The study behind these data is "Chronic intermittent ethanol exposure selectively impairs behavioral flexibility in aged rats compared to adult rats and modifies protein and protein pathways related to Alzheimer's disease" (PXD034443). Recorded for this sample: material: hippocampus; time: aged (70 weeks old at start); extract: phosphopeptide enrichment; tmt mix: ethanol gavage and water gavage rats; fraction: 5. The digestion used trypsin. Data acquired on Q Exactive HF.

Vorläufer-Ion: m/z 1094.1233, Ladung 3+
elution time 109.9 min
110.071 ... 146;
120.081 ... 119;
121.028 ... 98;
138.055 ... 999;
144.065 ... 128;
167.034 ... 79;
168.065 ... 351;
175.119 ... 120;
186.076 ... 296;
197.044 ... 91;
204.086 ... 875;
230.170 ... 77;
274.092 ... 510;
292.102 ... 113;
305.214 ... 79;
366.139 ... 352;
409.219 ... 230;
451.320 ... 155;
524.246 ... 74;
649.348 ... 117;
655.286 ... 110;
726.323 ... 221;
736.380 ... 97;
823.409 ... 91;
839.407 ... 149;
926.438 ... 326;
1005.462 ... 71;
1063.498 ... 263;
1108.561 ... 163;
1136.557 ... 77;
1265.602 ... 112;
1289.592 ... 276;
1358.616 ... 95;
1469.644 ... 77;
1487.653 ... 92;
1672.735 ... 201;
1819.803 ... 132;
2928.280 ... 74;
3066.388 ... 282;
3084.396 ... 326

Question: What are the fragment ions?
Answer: 175.119 y1 | 409.219 y3 | 524.246 y4 | 655.286 y5 | 726.323 y6 | 839.407 y7 | 926.438 y8 | 1063.498 y9 | 1289.592 y11 | 649.348 b3 | 736.380 b4 | 823.409 b5 | 1358.616 y12-H3PO4 | 1487.653 y13-H3PO4 | 1672.735 y15-H3PO4 | 1819.803 y16-H3PO4 | 1136.557 b8-H3PO4 | 1265.602 b9-H3PO4 | 110.071 immonium H | 120.081 immonium F | 305.214 intact tag

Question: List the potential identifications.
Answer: [+304.2071]-SEQSSMS[+79.9663]IEFGQES[+79.9663]PEHSLAMDFSR
Chance of being right: 0.90
Alternative assignments: [+304.2071]-SEQSS[+79.9663]MSIEFGQES[+79.9663]PEHSLAMDFSR - 0.05
These differ only in where the modification sits.

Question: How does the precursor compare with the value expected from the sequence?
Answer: The calculated m/z is 1094.1227, so the error is +0.5 ppm.

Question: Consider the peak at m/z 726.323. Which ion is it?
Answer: The ion at m/z 726.323 is y6, corresponding to the last 6 residues (AMDFSR), charge 1+.

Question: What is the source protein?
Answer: Microtubule-associated protein 1B (Map1b, P15205), residues 1633 to 1657.